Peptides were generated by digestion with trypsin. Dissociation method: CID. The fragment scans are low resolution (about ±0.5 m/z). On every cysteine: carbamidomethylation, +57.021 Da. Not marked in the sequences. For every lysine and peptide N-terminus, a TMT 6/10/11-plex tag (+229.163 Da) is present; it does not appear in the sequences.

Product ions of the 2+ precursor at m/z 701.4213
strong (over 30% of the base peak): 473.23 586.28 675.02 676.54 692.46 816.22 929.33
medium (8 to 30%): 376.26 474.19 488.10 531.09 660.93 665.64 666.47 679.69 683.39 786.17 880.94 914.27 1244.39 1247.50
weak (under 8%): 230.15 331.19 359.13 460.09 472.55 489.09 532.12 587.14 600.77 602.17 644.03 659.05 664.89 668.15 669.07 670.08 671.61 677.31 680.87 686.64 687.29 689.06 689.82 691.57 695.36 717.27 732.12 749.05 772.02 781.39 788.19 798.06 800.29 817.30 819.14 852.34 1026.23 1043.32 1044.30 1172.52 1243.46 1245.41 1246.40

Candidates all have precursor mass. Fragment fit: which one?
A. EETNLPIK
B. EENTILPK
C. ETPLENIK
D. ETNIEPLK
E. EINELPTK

Candidate B: EENTILPK. How many b and y ions does each candidate match? 9 for A, 12 for B, 8 for C, 9 for D and 8 for E.

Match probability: 98%
Peak identities: 473.23 is y2+; 929.33 is b6+; 692.46 is p-H2O++; 816.22 is b5+; 586.28 is y3+; 376.26 is y1+; 488.10 is b2+; 914.27 is y6+; 474.19 is y2+ M+1; 602.17 is b3+; 817.30 is b5+ M+1; 460.09 is a2+; 587.14 is y3+ M+1; 331.19 is a1+; 489.09 is b2+ M+1